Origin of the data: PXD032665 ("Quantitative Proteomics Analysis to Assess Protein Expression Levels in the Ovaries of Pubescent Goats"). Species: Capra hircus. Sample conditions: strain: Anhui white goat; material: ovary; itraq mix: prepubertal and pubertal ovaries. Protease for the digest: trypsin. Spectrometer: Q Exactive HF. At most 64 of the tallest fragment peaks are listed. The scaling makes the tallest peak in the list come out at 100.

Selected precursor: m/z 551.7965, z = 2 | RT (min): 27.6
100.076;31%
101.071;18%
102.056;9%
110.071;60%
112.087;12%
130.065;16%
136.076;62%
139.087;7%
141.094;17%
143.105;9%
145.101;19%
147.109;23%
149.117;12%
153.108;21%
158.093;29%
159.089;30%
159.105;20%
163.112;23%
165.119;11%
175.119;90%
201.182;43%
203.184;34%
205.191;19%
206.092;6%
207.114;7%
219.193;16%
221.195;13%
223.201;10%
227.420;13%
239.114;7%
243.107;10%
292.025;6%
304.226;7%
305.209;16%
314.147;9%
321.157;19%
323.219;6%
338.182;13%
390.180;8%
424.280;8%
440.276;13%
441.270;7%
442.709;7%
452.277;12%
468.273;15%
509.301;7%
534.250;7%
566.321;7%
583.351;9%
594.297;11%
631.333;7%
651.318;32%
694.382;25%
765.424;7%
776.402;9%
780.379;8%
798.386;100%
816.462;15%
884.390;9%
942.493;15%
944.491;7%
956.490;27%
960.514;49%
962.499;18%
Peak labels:
- imm Q, 101.071
- imm R-17, 112.087
- imm Y, 136.076
- y1-17, 158.093
- y1, 175.119
- int. GGQ, 243.107
- int. GGQA, 314.147
- y2-17, 321.157
- y2, 338.182
- a1, 424.280
- b1, 452.277
- b2, 509.301
- b3, 566.321
- y5, 594.297
- y6, 651.318
- b4, 694.382
- b5, 765.424
Suggested sequence: [iTRAQ8plex]-FGGQAYR - confident, 99%
Chemical formula: C43[13C]7H75N14[15N]O13
Monoisotopic mass: 1101.5874 Da
Error: -8.1 ppm
Matched intensity: 31%
Backbone bonds with an ion: 6 of 6
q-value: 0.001
Protein match: TM2 domain-containing protein 2 (TM2D2, G1DG80)
Protein positions: 106-112
Residues the ladder does not order: none